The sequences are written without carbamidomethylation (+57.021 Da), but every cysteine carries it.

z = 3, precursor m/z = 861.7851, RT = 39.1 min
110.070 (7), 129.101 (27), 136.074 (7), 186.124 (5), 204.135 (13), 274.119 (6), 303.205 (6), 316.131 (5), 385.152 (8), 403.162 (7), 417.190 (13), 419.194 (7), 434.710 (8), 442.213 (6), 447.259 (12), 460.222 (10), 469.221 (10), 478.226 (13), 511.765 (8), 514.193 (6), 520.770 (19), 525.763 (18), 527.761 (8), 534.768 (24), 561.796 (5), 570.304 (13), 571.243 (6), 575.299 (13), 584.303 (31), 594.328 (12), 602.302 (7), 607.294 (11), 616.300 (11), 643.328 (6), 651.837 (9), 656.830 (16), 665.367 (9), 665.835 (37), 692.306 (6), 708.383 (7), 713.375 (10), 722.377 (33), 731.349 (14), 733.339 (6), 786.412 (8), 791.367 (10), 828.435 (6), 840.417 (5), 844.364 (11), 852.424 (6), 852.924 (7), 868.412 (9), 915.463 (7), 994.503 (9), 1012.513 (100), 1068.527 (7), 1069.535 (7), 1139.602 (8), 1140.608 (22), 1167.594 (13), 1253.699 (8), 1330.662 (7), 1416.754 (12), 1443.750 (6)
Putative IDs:
* RMEKGEHSIVYLKPSYAFGSVGK (0.99)
Mods: none; Monoisotopic mass: 2582.3315 Da; Error: +0.8 ppm; Backbone bonds with an ion: 17 of 22; Species: Homo sapiens; Order not shown by the fragments: R1-E3, K4-G5, G19-S20, G22-K23
Assigned peaks: y10 (1012.513), b11(2+) (665.835), b12(2+) (722.377), b10(2+) (584.303), b9(2+) (534.768), y11 (1140.608), b9-H2O(2+) (525.763), b11-H2O(2+) (656.830), b6 (731.349), b10 (1167.594), y2 (204.135), b8(2+) (478.226), b3 (417.190), b10-H2O(2+) (575.299), y6 (594.328), y5 (447.259), y13 (1416.754), b8-H2O(2+) (469.221), b12-H2O(2+) (713.375), y10-H2O (994.503), b7 (868.412), y7 (665.367), y12 (1253.699), b7(2+) (434.710), y21-H2O(2+) (1139.602), immonium H (110.070), immonium Y (136.074), y9 (915.463), b11 (1330.662), PSYA internal (419.194), b9 13C (1069.535), b5 (602.302), b9 (1068.527), y3 (303.205), b12 (1443.750), y8 (828.435), y11-H2O(2+) (561.796), a7 (840.417), y2-H2O (186.124)

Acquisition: Species sampled: Homo sapiens. MS/MS fragmentation: HCD.